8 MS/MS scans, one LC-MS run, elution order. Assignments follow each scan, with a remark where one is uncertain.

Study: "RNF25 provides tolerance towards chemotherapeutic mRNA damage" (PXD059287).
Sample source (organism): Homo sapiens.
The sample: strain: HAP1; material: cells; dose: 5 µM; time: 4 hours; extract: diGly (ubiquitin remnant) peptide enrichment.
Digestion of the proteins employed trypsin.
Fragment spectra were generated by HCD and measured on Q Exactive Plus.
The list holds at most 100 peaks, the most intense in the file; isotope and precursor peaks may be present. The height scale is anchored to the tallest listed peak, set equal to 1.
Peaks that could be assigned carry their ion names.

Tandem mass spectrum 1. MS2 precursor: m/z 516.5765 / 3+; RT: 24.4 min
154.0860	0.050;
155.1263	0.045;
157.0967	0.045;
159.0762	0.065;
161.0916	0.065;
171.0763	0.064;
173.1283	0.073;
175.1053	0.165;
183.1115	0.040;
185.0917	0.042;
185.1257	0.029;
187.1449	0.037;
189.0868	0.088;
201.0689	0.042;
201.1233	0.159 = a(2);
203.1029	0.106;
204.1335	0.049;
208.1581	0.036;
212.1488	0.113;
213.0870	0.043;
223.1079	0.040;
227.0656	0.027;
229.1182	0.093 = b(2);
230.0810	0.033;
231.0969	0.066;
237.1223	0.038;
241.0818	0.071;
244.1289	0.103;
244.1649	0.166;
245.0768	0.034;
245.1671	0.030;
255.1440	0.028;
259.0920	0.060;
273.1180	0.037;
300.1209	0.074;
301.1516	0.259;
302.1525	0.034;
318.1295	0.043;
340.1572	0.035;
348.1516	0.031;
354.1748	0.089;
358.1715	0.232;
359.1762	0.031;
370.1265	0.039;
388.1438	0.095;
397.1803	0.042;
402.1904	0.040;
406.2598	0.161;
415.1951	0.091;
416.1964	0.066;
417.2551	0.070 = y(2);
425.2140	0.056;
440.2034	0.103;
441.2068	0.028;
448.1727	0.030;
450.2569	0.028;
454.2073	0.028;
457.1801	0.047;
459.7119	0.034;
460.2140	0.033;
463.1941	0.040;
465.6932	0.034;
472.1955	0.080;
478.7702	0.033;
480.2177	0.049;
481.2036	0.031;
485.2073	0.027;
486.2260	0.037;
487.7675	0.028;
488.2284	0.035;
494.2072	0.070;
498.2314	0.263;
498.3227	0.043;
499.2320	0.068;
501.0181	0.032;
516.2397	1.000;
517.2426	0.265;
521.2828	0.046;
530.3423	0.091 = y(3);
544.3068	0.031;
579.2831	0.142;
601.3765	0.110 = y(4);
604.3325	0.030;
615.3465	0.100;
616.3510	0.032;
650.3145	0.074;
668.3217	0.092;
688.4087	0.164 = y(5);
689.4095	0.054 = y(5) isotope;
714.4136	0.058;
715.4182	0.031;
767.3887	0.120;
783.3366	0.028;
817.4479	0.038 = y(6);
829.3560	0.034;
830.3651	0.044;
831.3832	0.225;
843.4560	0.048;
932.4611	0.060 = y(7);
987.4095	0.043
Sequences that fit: {"VEEEEDESALK(gg)R": 0.90}

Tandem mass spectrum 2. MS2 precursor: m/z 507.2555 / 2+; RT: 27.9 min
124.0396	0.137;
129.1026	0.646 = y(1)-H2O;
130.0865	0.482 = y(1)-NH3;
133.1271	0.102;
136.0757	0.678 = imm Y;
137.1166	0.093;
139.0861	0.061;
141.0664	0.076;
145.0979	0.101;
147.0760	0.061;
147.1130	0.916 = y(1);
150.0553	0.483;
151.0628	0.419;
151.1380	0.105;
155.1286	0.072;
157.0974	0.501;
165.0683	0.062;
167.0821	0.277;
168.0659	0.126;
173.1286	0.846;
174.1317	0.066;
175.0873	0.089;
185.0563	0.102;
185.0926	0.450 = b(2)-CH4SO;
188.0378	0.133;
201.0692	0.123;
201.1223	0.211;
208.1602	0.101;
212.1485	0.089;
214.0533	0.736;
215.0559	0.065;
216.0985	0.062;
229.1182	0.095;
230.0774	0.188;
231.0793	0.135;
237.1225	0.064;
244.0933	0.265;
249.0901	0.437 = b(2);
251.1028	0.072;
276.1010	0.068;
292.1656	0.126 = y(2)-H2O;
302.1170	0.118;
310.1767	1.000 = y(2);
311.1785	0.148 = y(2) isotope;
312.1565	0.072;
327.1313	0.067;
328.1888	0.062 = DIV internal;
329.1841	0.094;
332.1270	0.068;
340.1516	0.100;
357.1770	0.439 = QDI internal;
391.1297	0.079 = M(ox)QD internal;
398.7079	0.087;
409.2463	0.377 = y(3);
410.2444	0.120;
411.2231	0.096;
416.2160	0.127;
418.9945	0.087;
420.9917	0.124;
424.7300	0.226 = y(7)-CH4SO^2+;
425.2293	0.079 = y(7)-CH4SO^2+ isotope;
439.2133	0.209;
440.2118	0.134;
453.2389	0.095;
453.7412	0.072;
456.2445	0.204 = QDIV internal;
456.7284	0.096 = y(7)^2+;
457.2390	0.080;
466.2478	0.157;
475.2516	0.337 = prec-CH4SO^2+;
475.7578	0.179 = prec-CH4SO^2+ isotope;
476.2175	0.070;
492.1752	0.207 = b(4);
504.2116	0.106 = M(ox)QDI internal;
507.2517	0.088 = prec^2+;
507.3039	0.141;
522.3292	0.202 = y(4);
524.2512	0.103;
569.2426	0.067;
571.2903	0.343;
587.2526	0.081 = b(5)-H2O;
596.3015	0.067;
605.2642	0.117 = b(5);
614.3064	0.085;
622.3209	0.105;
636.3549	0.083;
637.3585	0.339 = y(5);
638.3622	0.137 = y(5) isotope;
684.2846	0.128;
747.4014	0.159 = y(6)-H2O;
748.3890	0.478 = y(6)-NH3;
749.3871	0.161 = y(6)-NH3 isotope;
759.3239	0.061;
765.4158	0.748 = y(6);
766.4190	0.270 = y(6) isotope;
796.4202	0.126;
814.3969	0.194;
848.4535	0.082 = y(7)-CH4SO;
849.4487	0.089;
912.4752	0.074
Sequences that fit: {"TM(ox)QDIVYK": 0.99}

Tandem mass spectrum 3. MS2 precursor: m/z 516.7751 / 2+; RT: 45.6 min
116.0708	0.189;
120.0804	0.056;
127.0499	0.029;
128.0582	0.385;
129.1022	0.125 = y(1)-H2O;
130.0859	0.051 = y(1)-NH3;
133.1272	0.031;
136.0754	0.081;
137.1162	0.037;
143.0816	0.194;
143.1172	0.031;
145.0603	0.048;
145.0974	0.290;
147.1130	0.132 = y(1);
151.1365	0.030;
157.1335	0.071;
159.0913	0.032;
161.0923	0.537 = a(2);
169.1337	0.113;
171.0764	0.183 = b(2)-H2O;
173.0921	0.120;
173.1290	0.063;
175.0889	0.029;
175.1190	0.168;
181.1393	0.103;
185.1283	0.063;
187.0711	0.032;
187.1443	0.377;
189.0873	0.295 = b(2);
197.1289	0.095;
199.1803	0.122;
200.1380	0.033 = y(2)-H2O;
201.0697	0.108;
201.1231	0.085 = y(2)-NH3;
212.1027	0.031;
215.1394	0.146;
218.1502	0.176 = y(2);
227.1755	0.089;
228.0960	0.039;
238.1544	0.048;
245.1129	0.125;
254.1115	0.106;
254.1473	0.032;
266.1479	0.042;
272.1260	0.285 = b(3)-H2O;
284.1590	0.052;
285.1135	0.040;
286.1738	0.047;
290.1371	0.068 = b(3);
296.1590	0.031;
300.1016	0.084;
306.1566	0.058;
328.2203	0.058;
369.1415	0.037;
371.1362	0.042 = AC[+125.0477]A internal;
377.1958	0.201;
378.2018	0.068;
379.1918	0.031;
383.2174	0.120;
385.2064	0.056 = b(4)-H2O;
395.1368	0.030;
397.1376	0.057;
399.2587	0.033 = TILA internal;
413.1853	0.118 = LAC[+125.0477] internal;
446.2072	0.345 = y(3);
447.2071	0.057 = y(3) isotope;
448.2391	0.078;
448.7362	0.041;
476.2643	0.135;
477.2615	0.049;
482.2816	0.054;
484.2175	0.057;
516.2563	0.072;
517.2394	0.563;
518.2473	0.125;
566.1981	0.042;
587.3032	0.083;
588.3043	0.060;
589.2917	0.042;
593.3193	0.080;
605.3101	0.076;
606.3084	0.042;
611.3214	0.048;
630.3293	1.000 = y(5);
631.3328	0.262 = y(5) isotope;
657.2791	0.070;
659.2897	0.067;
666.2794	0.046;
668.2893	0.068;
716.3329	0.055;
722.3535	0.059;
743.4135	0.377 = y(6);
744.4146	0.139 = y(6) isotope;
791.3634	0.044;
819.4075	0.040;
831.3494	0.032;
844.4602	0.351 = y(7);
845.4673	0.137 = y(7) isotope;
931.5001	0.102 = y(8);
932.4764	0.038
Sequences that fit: {"TSTILAC[+125.0477]AK": 0.90}

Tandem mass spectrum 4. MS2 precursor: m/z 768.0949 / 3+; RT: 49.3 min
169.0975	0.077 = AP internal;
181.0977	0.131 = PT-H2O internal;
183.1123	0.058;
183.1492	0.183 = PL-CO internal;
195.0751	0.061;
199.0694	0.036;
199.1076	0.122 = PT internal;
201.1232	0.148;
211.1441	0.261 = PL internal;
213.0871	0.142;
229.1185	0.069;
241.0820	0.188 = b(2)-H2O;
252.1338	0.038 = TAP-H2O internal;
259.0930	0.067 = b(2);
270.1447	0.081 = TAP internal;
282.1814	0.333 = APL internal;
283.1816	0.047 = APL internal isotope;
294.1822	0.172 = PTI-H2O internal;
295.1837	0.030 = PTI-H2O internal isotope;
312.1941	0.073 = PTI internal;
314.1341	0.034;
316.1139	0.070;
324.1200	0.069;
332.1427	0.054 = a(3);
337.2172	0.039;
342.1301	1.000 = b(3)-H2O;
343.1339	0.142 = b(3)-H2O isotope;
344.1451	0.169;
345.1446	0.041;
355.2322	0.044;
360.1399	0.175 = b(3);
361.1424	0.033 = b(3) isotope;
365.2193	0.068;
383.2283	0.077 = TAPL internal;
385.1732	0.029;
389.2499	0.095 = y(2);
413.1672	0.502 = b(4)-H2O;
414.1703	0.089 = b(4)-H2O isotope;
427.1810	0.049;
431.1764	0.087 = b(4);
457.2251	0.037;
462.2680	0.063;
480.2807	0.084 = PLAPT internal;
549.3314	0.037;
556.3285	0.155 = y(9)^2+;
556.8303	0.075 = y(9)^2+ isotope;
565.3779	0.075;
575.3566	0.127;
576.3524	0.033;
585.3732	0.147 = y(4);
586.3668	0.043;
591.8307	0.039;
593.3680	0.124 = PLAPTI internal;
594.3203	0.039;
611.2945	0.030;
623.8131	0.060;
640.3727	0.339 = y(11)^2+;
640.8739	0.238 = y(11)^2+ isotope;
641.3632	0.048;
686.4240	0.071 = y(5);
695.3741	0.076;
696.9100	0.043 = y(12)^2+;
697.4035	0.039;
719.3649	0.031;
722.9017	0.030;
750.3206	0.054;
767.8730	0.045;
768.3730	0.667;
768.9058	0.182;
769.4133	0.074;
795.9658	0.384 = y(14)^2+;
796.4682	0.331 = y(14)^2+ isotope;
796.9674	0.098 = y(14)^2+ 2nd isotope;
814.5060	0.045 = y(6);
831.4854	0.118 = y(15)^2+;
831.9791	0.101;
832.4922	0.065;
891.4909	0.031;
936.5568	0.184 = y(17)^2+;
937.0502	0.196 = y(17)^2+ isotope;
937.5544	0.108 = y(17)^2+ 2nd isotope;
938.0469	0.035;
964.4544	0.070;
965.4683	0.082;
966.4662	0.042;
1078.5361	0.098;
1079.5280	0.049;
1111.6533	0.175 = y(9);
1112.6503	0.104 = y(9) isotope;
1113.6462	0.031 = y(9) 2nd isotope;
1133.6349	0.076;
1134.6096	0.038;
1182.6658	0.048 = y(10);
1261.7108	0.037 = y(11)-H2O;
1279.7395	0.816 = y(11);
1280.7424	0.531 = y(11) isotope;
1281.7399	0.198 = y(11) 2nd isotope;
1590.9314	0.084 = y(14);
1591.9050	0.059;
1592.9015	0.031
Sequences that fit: {"(ac)-SETAPLAPTIPAPAEKTPVK(gg)K": 0.75, "(ac)-SETAPLAPTIPAPAEKTPVKK(gg)": 0.25}

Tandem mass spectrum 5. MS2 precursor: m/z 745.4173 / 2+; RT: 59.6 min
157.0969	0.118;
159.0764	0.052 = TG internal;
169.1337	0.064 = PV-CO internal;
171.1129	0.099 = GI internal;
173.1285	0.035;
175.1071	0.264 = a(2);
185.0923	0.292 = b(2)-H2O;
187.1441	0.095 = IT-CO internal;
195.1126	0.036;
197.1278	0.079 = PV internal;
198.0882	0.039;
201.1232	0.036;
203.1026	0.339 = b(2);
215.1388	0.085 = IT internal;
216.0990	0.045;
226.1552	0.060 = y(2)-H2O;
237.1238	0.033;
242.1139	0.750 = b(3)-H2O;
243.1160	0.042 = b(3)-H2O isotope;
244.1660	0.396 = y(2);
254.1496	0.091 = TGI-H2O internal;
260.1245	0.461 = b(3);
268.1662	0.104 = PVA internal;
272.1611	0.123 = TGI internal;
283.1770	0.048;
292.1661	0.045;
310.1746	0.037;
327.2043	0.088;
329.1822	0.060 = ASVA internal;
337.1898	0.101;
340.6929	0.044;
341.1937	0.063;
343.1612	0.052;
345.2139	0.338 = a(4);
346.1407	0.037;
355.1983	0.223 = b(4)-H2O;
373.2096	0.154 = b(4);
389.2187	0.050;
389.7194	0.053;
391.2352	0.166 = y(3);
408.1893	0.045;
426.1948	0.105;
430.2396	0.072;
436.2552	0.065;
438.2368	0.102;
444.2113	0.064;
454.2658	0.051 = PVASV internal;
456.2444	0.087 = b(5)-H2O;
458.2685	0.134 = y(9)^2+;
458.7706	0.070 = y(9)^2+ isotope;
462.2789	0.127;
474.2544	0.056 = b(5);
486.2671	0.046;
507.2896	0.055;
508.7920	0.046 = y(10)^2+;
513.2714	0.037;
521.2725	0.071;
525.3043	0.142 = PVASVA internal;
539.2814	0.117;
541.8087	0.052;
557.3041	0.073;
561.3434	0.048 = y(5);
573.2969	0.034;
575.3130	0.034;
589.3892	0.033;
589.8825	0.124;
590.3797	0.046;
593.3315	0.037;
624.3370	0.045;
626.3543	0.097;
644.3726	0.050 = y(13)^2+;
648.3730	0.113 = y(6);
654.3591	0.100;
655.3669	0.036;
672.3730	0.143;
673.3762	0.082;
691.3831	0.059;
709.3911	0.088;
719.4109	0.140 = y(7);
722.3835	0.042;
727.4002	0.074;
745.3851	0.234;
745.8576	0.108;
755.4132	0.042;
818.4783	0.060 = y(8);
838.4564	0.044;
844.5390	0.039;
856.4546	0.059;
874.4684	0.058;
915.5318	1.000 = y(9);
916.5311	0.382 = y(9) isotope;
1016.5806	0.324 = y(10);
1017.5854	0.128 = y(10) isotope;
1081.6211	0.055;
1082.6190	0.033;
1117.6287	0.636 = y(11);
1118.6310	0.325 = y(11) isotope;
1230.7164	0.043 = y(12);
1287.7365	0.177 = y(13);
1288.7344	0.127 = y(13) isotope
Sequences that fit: {"TTGITTPVASVAFPK": 0.99}

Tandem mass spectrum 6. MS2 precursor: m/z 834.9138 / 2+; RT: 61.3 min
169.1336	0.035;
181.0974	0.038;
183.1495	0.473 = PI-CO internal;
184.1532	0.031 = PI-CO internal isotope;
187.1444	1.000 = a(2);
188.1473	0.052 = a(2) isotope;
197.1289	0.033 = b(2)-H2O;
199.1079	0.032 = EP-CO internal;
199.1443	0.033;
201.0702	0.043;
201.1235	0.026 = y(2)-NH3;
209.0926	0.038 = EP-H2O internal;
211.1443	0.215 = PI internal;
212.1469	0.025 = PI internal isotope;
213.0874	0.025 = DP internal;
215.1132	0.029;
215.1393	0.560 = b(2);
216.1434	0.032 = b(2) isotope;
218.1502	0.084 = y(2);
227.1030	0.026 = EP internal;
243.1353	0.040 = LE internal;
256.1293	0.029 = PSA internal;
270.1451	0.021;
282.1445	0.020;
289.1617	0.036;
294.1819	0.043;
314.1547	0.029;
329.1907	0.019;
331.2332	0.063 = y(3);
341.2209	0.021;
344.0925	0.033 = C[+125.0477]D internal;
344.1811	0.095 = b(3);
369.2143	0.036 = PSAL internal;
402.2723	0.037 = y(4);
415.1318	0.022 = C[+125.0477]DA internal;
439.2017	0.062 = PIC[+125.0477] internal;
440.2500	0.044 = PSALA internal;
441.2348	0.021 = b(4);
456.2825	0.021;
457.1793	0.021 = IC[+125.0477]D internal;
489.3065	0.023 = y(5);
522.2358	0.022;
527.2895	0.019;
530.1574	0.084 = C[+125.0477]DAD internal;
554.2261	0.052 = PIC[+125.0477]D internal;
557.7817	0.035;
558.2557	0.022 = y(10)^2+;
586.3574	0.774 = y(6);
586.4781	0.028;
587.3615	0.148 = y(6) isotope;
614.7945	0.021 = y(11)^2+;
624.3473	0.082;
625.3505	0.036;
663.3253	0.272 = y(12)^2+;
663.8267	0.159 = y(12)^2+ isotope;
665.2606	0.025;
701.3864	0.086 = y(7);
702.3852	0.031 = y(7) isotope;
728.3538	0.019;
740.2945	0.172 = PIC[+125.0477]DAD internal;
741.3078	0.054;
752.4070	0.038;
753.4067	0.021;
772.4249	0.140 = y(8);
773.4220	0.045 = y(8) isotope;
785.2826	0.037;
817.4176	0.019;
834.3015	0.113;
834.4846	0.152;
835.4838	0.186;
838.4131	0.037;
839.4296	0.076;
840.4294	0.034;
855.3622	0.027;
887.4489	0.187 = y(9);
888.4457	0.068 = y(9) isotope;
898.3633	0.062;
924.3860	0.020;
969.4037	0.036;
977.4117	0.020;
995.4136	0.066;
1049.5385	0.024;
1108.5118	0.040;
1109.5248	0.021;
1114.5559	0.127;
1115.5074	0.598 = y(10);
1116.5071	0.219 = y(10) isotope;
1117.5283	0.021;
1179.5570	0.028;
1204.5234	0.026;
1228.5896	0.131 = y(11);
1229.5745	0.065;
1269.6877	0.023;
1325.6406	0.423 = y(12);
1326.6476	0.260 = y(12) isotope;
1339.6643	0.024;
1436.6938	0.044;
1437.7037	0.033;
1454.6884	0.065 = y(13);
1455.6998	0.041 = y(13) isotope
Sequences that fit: {"TLEPIC[+125.0477]DADPSALAK": 0.90}

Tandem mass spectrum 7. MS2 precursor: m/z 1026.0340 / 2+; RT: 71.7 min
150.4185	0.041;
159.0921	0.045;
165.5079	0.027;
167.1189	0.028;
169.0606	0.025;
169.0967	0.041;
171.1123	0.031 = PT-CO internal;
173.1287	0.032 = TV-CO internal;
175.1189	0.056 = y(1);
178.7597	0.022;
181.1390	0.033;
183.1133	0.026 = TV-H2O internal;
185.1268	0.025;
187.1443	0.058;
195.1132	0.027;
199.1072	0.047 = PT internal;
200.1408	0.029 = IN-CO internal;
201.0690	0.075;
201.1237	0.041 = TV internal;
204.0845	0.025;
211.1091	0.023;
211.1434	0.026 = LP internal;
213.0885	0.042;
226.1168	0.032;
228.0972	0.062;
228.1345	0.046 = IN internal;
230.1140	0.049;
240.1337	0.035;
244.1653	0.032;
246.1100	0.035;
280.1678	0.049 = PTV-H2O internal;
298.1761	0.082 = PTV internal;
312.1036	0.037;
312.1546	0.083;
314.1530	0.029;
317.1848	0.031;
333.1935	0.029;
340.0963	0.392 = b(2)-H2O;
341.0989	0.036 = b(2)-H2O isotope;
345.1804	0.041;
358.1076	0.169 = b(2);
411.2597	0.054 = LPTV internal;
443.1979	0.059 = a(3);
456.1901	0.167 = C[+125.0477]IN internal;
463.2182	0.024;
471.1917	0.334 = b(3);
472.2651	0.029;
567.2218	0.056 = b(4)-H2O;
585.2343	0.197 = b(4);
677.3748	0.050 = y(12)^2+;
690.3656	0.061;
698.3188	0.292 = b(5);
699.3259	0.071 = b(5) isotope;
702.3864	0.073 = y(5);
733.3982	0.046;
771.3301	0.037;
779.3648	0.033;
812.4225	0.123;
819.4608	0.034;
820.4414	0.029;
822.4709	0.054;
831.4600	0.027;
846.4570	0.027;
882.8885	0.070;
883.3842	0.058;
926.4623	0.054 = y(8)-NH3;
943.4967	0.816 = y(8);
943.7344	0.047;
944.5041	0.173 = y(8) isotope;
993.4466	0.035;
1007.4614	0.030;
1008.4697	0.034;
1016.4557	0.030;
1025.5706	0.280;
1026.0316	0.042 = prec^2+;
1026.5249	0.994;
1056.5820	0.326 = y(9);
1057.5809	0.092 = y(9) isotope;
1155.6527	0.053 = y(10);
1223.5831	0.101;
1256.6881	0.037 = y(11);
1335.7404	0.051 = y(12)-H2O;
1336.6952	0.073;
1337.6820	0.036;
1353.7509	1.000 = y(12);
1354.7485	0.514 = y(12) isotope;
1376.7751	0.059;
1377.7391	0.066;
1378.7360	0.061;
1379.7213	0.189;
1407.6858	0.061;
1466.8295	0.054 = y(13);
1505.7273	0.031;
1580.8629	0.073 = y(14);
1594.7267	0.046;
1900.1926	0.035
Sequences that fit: {"[+42.0106]-SC[+125.0477]INLPTVLPGSPSK[+114.0429]TR": 0.90}

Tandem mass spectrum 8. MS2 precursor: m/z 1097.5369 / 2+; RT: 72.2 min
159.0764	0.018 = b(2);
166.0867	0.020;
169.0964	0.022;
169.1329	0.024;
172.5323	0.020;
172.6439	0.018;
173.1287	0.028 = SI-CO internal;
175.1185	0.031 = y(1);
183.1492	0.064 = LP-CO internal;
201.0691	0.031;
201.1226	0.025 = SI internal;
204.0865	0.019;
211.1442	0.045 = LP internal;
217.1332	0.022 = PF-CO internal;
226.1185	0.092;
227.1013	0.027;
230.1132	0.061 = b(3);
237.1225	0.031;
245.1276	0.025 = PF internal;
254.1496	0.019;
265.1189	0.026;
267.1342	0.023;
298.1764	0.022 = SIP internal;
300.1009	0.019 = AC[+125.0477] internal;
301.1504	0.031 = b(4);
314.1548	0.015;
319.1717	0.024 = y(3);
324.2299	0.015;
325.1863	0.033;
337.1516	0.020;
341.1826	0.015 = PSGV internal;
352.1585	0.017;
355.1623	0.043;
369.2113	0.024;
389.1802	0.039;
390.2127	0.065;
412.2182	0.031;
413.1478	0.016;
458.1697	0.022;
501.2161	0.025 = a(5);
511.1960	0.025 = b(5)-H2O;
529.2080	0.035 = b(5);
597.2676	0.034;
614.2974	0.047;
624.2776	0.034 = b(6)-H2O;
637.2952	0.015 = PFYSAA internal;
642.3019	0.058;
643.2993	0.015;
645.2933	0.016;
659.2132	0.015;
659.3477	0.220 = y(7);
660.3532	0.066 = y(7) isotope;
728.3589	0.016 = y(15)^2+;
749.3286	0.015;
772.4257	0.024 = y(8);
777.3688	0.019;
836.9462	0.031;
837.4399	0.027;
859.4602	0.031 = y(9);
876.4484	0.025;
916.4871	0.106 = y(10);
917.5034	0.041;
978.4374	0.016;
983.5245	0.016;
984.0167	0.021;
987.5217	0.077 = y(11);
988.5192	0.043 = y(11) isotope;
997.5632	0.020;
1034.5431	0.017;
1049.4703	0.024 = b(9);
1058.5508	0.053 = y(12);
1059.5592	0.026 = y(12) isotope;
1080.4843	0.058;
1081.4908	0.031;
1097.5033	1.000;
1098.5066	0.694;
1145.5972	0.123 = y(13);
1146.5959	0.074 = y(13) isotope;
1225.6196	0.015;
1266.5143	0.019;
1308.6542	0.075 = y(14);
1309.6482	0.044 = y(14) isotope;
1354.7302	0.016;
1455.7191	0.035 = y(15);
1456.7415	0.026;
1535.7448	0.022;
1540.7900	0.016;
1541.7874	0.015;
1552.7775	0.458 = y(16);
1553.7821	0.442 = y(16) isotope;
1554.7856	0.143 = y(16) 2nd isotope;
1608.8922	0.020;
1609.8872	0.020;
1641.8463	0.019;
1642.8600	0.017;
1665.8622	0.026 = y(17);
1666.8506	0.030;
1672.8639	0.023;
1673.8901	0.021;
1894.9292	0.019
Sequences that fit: {"TGAAC[+125.0477]LPFYSAAGSIPSGVSGR": 0.90}